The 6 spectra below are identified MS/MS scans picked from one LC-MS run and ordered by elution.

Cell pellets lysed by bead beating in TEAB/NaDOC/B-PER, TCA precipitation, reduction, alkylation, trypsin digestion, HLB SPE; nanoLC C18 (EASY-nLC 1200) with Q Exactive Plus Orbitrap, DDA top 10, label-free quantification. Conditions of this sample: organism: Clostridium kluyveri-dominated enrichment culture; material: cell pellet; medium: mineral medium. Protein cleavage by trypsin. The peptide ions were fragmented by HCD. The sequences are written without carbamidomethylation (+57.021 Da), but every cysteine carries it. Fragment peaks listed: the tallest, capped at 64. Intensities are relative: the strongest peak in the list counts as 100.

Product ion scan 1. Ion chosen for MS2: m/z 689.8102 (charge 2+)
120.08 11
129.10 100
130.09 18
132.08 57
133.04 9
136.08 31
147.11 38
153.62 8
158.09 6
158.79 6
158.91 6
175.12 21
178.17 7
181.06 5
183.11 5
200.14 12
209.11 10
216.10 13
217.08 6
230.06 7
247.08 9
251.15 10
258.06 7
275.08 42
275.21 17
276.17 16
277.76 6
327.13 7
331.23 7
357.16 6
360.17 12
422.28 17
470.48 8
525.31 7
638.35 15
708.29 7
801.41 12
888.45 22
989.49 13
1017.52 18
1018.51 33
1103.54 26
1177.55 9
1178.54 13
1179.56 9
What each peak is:
- 120.08: imm. F
- 129.10: y(1)-H2O
- 130.09: y(1)-NH3
- 133.04: imm. C(cam)
- 136.08: imm. Y
- 147.11: y(1)
- 247.08: a(2)
- 258.06: b(2)-NH3
- 275.08: b(2)
- 275.21: y(2)
- 422.28: y(3)
- 638.35: y(5)
- 801.41: y(6)
- 888.45: y(7)
- 989.49: y(8)
- 1103.54: y(9)
Sequences that fit:
#1 NCNTSYSEFKK at M+1 (prob. 0.99)
Elemental formula: C58H88N16O21S; Bonds covered: 8 of 10; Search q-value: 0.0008; Measured neutral mass: 1377.606 Da (M+1 peak)

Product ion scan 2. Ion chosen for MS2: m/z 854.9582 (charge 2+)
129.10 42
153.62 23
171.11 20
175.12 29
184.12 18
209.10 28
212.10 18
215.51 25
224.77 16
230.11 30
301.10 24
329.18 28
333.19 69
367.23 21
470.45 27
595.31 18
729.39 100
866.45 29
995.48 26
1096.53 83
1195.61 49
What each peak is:
- 171.11: b(2)
- 175.12: y(1)
- 212.10: int TQ-H2O
- 230.11: int TQ
- 329.18: int TQV
- 333.19: y(3)
- 367.23: b(4)-H2O
- 729.39: y(7)
- 866.45: y(8)
- 995.48: y(9)
- 1096.53: y(10)
- 1195.61: y(11)
Sequences that fit:
#1 IGITQVTEHPALDSAR at M+1 (prob. 0.99)
Elemental formula: C73H122N22O25; Bonds covered: 8 of 15; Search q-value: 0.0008; Measured neutral mass: 1707.902 Da (M+1 peak)

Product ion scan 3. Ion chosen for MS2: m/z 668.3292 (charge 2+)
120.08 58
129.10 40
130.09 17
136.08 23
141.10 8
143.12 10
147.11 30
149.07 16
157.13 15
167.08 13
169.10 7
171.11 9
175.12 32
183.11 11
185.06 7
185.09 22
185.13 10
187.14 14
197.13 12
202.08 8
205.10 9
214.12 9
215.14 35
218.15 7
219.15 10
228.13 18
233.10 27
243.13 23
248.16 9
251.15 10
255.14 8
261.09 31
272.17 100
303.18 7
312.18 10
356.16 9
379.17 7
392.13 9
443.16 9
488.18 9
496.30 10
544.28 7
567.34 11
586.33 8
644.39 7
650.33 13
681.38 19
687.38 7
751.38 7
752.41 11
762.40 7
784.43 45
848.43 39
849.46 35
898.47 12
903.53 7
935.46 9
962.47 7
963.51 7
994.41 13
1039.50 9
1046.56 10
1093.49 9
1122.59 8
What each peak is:
- 175.12: y(1)
- 233.10: a(2)
- 261.09: b(2)
- 356.16: b(3)-H2O
- 379.17: y(3)
- 586.33: y(6)-CH4SO
- 650.33: y(6)
- 687.38: y(7)-CH4SO
- 751.38: y(7)
- 784.43: y(8)-CH4SO
- 848.43: y(8)
- 898.47: y(9)-CH4SO
- 962.47: y(9)
Sequences that fit:
#1 EMLNPTSAIM[+15.9949]GR (prob. 0.90)
Elemental formula: C54H94N16O19S2; Error: +8.7 ppm; Bonds covered: 7 of 11; Measured neutral mass: 1334.644 Da

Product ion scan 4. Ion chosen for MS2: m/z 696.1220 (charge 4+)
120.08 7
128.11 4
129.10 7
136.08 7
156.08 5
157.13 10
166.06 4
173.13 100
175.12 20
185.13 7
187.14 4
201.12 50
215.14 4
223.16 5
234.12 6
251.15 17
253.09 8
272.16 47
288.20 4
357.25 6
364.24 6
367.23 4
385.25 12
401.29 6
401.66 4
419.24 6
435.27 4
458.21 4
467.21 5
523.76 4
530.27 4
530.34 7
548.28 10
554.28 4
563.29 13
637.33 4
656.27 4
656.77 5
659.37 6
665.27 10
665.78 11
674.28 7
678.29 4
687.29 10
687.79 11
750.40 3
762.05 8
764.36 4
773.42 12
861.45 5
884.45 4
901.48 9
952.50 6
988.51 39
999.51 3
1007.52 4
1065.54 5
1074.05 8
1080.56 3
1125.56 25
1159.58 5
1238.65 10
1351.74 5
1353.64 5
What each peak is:
- 157.13: int LA-CO
- 173.13: a(2)
- 175.12: y(1)
- 185.13: int LA
- 187.14: int TL-CO
- 201.12: b(2)
- 215.14: int TL
- 223.16: int LH-CO
- 251.15: int LH
- 253.09: int HN[+0.9840]
- 272.16: b(3)
- 288.20: y(2)
- 357.25: a(4)
- 364.24: int LLH
- 367.23: b(4)-H2O
- 385.25: b(4)
- 401.29: y(3)
- 435.27: int ALLH
- 554.28: y(9)-H2O++
- 563.29: y(9)++
- 659.37: y(5)
- 762.05: y(20)+++
- 773.42: y(6)
- 861.45: b(8)-NH3
- 884.45: y(7)-NH3
- 901.48: y(7)
- 952.50: y(17)++
- 988.51: y(8)
- 1007.52: y(18)-H2O++
- 1065.54: y(19)-NH3++
- 1074.05: y(19)++
- 1125.56: y(9)
- 1238.65: y(10)
- 1351.74: y(11)
Sequences that fit:
#1 SLALLHN[+0.9840]QGSGHTLIIHSQNEEIIR (prob. 0.90)
#2 SLALLHNQ[+0.9840]GSGHTLIIHSQNEEIIR (prob. 0.10)
The fragments leave the site open.
Elemental formula: C120H197N37O39; Error: +0.7 ppm; Bonds covered: 16 of 24; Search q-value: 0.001; Measured neutral mass: 2780.459 Da

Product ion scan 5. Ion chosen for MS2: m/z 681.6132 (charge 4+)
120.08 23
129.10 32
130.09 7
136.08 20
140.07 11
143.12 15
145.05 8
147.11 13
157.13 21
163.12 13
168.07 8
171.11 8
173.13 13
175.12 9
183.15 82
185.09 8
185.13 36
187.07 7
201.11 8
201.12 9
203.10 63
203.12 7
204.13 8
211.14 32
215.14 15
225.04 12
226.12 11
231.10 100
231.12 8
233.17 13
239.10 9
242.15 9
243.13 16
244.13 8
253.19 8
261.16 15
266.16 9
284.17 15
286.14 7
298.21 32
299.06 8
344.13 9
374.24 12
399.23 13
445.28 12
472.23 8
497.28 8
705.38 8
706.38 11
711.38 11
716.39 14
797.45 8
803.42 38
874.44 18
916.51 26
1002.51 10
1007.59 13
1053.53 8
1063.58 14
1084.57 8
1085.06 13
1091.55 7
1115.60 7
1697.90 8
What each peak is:
- 129.10: y(1)-H2O
- 130.09: y(1)-NH3
- 136.08: imm. Y
- 147.11: y(1)
- 203.10: a(2)
- 226.12: int VGS-H2O
- 231.10: b(2)
- 244.13: int VGS
- 266.16: y(2)-H2O
- 284.17: y(2)
- 344.13: int PMD
- 472.23: int PMDK
- 497.28: y(4)
- 711.38: y(6)
- 874.44: y(7)
- 1002.51: y(8)
- 1084.57: y(19)++
- 1115.60: y(9)
Sequences that fit:
#1 TEIPIPMDKPQVGSILQYDVNVHK at M+2 (prob. 0.85)
#2 another sequence or form (prob. 0.15)
Elemental formula: C122H197N31O37S; Bonds covered: 9 of 23; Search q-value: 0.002; Measured neutral mass: 2722.424 Da (M+2 peak)

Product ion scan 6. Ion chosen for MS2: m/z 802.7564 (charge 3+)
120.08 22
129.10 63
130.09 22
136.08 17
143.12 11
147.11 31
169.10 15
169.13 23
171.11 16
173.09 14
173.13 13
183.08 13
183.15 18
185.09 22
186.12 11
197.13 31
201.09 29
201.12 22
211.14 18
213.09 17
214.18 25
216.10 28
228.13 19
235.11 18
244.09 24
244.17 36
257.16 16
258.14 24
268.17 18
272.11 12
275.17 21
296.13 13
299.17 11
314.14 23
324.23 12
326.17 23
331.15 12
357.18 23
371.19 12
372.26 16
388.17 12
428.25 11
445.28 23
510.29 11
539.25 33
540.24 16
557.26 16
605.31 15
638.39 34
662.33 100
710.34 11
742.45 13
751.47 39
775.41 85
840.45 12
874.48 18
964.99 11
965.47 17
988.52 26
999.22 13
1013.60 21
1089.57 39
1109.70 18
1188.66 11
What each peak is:
- 129.10: y(1)-H2O
- 130.09: y(1)-NH3
- 143.12: int IG-CO
- 147.11: y(1)
- 171.11: int IG
- 173.09: a(2)
- 173.13: int TV-CO
- 183.08: b(2)-H2O
- 201.09: b(2)
- 201.12: int TV
- 216.10: int TN
- 228.13: int LN
- 244.09: int NE
- 257.16: y(2)-H2O
- 258.14: y(2)-NH3
- 275.17: y(2)
- 299.17: int ALN
- 331.15: int LGC
- 357.18: int LNE
- 388.17: int LGCG
- 428.25: y(4)-NH3
- 445.28: y(4)
- 539.25: b(5)-H2O
- 557.26: b(5)
- 605.31: y(5)
- 662.33: y(6)
- 710.34: b(7)-NH3
- 775.41: y(7)
- 840.45: b(8)
- 874.48: y(8)
- 988.52: y(9)
- 1089.57: y(10)
Sequences that fit:
#1 EALNEIGIAGM[+15.9949]TVTNVLGCGIQK at M+2 (prob. 0.90)
Elemental formula: C101H174N28O35S2; Bonds covered: 12 of 22; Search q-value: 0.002; Measured neutral mass: 2405.247 Da (M+2 peak)